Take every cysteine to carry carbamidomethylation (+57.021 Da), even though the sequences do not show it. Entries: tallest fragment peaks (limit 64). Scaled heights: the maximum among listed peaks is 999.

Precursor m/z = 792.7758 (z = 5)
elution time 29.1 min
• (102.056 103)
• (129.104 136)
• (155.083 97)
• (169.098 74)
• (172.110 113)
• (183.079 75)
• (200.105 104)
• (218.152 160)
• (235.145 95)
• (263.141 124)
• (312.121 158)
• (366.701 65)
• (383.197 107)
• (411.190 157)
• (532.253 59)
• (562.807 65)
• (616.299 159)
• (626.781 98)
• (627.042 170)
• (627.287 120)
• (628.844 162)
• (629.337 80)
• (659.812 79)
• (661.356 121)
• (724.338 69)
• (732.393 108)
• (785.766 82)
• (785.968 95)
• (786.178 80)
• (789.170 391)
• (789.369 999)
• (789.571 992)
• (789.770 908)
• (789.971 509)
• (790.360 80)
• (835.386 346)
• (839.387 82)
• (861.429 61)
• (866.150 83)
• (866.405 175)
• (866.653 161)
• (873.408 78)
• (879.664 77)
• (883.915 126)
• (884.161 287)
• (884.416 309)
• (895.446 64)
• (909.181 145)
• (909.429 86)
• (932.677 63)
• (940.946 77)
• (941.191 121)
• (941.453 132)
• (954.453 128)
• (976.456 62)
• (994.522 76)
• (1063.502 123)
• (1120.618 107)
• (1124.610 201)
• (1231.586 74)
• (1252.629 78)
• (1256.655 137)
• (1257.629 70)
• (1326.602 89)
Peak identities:
218.15 → y2 +AK
661.36 → y6
732.39 → y7 +A
366.70 → y7(2+)
861.43 → y8 +E
976.46 → y9 +D
1063.50 → y10 +S
532.25 → y10(2+)
1231.59 → y12 +PA
616.30 → y12(2+)
659.81 → y13(2+) +S
724.34 → y14(2+) +E
839.39 → y16(2+) +TE
835.39 → y24(3+)
200.11 → b2 +QA
129.10 → y1-H2O
183.08 → b2-NH3
312.12 → b3-NH3
411.19 → b4-NH3
1326.60 → b12-NH3
954.45 → b18-NH3(2+)
172.11 → a2
789.17 → parent-H2O(5+)
789.37 → parent-NH3(5+)
102.06 → immonium E
789.57 → parent-NH3(5+)+i
789.77 → parent-NH3(5+)+2i
789.97 → parent-NH3(5+)+3i
Ranked matches:
- QAEVANQETKEDLPAENGETKTEESPASDEAGEKEAK: 90%
Modified residues: none | Molecular formula: C161H259N45O71 | Calculated mass: 3958.8040 Da | Error: +9.8 ppm | Share of listed intensity explained: 61% | Bond coverage: 12 of 36 | From protein: Non-histone chromosomal protein HMG-14 (HMGN1, P05114) | Residues: 62-98 | Organism: Homo sapiens | Observed mass: 3958.843 Da

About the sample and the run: Species of origin: Homo sapiens. Sample details: extract: whole proteome; method: triplex SILAC (light/medium/heavy), basic reversed-phase fractionation, Q Exactive; silac mix: light lenalidomide 1 uM, medium lenalidomide 10 uM, heavy DMSO; fraction: 01. The digestion used trypsin. The spectra were recorded with HCD fragmentation.